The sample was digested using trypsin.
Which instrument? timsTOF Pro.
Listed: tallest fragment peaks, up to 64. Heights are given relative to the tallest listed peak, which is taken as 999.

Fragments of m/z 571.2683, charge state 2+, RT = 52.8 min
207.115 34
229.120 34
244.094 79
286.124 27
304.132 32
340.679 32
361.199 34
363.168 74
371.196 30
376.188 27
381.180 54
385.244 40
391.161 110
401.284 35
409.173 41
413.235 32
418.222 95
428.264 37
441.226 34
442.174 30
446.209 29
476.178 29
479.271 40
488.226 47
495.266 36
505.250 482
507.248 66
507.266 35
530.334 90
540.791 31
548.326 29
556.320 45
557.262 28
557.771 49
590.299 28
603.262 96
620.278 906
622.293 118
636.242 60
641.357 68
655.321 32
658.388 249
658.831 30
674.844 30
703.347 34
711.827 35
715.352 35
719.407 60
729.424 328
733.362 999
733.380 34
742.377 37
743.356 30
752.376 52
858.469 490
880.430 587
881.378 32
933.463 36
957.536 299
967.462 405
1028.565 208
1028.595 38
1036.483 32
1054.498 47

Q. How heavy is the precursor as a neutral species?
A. Multiplying (m/z − 1.00728) by 2 gives a neutral mass of 1140.522 Da.

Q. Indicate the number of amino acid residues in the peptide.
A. Residues: 10.

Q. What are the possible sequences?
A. SSSFLDSGWR
Estimated confidence: secure, 99%
Not ruled out: none found

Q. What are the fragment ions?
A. y(6) 733.362; y(5) 620.278; y(7) 880.430; y(4) 505.250; y(8) 967.462; b(4)-H2O 391.161; y(3) 418.222; b(3)-H2O 244.094; a(4) 381.180; y(4)-NH3 488.226; y(9) 1054.498; b(4) 409.173; y(6)-H2O 715.352; int(LD) 229.120; y(2) 361.199; y(9)-H2O 1036.483; int(FLD) 376.188

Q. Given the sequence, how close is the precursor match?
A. By calculation the m/z is 571.2673, which means an error of +1.8 ppm.

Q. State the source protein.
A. Phosphofurin acidic cluster sorting protein 1 (PACS1, Q6VY07), residues 681 to 690.